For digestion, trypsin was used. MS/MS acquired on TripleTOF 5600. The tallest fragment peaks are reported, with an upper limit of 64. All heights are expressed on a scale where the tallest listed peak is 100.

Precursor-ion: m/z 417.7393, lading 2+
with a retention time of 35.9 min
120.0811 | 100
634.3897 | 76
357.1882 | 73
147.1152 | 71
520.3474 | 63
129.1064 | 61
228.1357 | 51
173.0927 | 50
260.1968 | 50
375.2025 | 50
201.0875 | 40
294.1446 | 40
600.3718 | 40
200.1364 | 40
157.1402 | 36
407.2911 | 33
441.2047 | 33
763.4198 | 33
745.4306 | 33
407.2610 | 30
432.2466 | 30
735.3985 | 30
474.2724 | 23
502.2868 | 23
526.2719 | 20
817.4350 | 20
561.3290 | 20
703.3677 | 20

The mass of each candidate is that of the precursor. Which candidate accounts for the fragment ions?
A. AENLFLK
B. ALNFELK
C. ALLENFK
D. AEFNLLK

A.

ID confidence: 99%
Identified fragments:
120.0811: imm(F)
634.3897: y5
147.1152: y1
520.3474: y4
228.1357: int(NL)
173.0927: a2
260.1968: y2
375.2025: int(NLF)
201.0875: b2
763.4198: y6
745.4306: y6-H2O
407.2610: y3